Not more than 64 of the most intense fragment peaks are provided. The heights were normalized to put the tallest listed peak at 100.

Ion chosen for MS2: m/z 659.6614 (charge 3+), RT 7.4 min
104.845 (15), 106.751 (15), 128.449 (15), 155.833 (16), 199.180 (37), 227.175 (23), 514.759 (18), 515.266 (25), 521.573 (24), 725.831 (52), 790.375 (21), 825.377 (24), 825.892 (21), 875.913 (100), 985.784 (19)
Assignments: a2 (199.18); b2 (227.18); y8²⁺ (514.76); y12²⁺ (725.83); y14²⁺ (825.38); y15²⁺ (875.91)
Putative IDs:
- LLTAQGYSDSSEEKHRR (confidence 90%)
Modified residues: none
Molecular formula: C82H133N27O30
Mass error: -4.4 ppm
Explained intensity: 60%
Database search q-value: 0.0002
Protein's organism: Eubacterium maltosivorans
Measured neutral mass: 1975.962 Da

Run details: Source species: Eubacterium maltosivorans. Experimental condition: material: cells; medium: basal medium with 2.5 g/L peptone and 2.5 g/L yeast extract; time: late exponential phase. Proteins were digested with trypsin. Precursors were fragmented using HCD; instrument: Orbitrap Exploris 480.